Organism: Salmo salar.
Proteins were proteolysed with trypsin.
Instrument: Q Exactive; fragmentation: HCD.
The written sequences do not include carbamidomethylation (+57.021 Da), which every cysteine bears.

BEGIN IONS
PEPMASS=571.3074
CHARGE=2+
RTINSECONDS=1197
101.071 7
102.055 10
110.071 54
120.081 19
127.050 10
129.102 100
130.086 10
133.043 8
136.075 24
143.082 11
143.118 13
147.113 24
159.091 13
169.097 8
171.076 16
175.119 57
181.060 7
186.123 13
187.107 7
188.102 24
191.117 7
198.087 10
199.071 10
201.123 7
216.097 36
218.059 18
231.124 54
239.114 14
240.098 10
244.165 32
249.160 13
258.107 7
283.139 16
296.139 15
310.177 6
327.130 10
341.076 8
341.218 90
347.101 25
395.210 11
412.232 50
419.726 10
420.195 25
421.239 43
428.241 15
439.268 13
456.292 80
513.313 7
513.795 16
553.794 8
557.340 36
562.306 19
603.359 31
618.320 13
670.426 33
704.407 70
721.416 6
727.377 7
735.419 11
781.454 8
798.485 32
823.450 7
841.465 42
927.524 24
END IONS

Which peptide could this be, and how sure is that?
1. DGKHTFPIAR (near certain)

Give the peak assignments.
y1 175.12
y4 456.29
y5 603.36
y6 704.41
y7 841.47
y7++ 421.24
y9++ 513.80
y4-NH3 439.27
y7-H2O 823.45
y7-H2O++ 412.23
b3-H2O 283.14
b4-H2O 420.20
precursor-H2O++ 562.31
H immonium 110.07
F immonium 120.08
Likely co-fragmented peptide: NTEQLTPAIR (2+), giving b2 216.10, y5 557.34, y6 670.43, y7 798.49, y8 927.52